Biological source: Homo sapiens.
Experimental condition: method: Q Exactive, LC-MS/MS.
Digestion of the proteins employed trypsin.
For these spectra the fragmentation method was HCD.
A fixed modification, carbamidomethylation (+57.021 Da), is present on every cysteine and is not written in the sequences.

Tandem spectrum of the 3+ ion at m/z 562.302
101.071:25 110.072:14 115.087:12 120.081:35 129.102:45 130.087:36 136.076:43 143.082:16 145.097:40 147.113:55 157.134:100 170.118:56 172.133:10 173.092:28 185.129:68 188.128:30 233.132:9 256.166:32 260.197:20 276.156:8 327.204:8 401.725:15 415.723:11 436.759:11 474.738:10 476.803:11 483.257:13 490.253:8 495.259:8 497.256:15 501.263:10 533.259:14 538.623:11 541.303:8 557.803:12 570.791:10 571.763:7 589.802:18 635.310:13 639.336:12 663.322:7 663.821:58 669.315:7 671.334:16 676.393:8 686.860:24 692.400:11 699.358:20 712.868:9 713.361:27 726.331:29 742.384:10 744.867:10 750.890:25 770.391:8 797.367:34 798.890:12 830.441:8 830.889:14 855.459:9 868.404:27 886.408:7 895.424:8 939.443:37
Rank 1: ALQHRSHYFEGVLK (confident, 99%)
Chemical formula: C77H117N23O20; Bond coverage: 10 of 13; From protein: 5'-AMP-activated protein kinase subunit gamma-1 (PRKAG1, P54619); Organism: Homo sapiens; Measured neutral mass: 1683.884 Da
Ions assigned:
157.134 → a2
185.129 → b2
663.821 → b11^2+
147.113 → y1
129.102 → y1-H2O
136.076 → Imm-Y
130.087 → y1-NH3
120.081 → Imm-F
713.361 → b12^2+
101.071 → Imm-Q
750.890 → y12^2+
686.860 → y11^2+
260.197 → y2
497.256 → b8^2+
110.072 → Imm-H
635.310 → b10^2+
415.723 → b7^2+
692.400 → y6
538.623 → y13^3+
570.791 → b9^2+
855.459 → y7
830.441 → b7